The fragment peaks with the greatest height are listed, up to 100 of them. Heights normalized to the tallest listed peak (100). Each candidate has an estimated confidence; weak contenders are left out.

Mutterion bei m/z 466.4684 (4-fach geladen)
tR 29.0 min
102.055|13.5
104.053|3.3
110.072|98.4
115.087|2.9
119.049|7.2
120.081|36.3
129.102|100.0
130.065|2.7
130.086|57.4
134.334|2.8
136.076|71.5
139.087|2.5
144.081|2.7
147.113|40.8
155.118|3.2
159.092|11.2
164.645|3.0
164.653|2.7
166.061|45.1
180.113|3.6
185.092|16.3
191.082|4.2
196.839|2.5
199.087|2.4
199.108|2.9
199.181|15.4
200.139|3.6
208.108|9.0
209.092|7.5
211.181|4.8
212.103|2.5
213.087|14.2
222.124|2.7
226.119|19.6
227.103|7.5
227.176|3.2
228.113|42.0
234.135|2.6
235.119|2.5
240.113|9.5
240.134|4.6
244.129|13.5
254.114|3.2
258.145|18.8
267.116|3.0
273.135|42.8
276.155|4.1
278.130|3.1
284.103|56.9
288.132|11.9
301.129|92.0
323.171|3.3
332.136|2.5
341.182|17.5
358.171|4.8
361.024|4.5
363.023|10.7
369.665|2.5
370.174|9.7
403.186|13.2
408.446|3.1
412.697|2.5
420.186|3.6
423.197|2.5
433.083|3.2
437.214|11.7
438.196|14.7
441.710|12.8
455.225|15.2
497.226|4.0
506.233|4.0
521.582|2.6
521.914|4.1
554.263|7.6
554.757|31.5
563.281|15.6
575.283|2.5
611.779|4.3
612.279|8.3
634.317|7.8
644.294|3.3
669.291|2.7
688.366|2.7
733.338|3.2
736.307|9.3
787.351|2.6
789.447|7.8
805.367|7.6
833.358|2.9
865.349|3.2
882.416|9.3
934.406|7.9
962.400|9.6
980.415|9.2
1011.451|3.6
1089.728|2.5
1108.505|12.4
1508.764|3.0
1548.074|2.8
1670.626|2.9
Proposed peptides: {"YHPDKNPEGRDMFEK": 0.99}
PTMs: none; Elemental formula: C81H119N23O26S; Calculated monoisotopic mass: 1861.8417 Da; Error: +1.5 ppm; Explained intensity: 62%; Backbone bonds with an ion: 10 of 14; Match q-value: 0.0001; From protein: DnaJ heat shock protein family (Hsp40) member C13 (Dnajc13, D4AFX7); Location: 1336-1350; Neutral mass: 1861.844 Da; Stretches of unproven order: Y1-H2, D4-K5, G9-R10, M12-F13
Ions assigned:
129.10: y1-H2O
110.07: imm. H
301.13: b2
136.08: imm. Y
130.09: y1-NH3
273.14: a2
147.11: y1
120.08: imm. F
554.76: y9++
258.15: y2-H2O
341.18: int PDK
185.09: int PD-CO
455.23: int PDKN
213.09: int PD
102.06: imm. E
244.13: int DK
441.71: y7++
1108.51: y9
370.17: y9+++
882.42: y7
554.26: y4
209.09: int PE-H2O
227.10: int PE
358.17: int DKN
611.78: y10++
276.16: y2
521.91: y13+++ iso1
497.23: y8-H2O++
506.23: y8++
1011.45: y8
104.05: imm. M
733.34: y12++
199.11: int PE-CO
669.29: y5
521.58: y13+++
235.12: int HP
212.10: int NP
369.67: b6-NH3++

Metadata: Sampled organism(s): Mus musculus. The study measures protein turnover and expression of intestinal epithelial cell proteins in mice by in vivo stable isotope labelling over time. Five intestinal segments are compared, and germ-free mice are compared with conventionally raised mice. Recorded for this sample: fraction: SAX fraction pH 3. The peptides come from proteins digested with trypsin. Fragmentation was carried out by HCD.